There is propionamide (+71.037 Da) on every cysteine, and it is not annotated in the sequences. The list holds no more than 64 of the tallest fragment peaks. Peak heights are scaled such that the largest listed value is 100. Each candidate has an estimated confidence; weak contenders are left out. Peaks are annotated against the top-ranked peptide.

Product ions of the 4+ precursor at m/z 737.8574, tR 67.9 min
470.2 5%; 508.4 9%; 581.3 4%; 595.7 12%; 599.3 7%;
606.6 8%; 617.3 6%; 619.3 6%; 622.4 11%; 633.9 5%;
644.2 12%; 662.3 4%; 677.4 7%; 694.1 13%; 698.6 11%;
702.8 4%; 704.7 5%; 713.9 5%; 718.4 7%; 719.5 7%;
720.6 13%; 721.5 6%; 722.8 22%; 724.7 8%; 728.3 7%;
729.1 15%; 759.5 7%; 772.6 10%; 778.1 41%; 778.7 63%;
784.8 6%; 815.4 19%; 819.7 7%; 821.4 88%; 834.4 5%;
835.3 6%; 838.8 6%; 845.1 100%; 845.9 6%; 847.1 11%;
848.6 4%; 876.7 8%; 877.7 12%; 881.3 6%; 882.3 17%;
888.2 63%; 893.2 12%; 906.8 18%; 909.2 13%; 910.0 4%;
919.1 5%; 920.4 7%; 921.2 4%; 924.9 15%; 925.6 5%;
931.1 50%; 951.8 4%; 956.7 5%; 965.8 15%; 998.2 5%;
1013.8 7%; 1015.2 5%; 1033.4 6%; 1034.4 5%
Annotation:
508.4,y4
599.3,b6-H2O
617.3,b6
622.4,y5
644.2,y17^3
778.1,y14^2
821.4,y22^3
845.1,y23^3
888.2,y24^3
909.2,y16^2
920.4,b9
921.2,b9 isotope
931.1,y25^3
965.8,y17^2
1015.2,y18^2
Candidate: GTEEAEGDMVIFDFGDKTGTLINPHVR
Est. probability: 99%
Calculated mass: 2947.4022 Da | Precursor mass error: -0.6 ppm | Matched intensity: 48% | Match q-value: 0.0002 | Neutral mass: 2947.400 Da | Order not fixed by the main ion series: G1-T2, G7-M9, F12-D13, F14-I22, P24-R27

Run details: Conditions of this sample: run type: fraction series; organism: Methanosaeta and Candidatus Velamenicoccus archaeovorus (enrichment culture); material: cells; medium: methanogenic medium with limonene as carbon source; extract: 10 000 S pellet (10kS cells); fraction: gel slice 04. Cleaved with trypsin. Precursors were fragmented using CID; instrument: LTQ Orbitrap Velos. Fragments were measured at unit resolution, so match them within 0.5 m/z.